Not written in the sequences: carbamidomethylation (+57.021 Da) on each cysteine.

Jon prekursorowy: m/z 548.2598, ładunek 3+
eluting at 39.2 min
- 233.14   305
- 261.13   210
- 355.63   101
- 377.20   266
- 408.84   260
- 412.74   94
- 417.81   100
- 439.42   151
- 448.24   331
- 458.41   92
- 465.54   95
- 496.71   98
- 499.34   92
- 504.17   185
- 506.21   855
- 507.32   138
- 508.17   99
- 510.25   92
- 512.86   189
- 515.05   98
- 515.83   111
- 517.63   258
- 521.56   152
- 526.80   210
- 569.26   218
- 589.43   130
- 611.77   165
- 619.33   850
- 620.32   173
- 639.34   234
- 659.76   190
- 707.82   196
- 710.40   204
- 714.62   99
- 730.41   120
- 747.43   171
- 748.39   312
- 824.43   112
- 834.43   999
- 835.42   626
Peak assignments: 377.20 = y3; 506.21 = y4; 619.33 = y5; 748.39 = y6; 639.34 = b6; 710.40 = b7; 355.63 = b7++; 824.43 = b8; 412.74 = b8++; 448.24 = b9++; 512.86 = b10++; 569.26 = b11++; 730.41 = y6-H2O; 439.42 = b9-H2O++ or b4; 507.32 = y4 M+1; 620.32 = y5 M+1
Likeliest peptide: HSDVSLANAELEDSR
ID confidence: almost certain, 99%
Calculated mass: 1641.7594 Da
Bonds covered: 7 of 14
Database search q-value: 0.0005
Measured neutral mass: 1641.758 Da
Order taken from the database: H1-L6, D13-R15

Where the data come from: Species in the dataset: Mus musculus and Rattus norvegicus. The sample: material: brain membrane fraction; treatment: affinity purification with anti-NRX1A; method: Orbitrap Elite, CID top10. Protease for the digest: trypsin. Frag. method: CID. The fragment scans are low resolution (about ±0.5 m/z).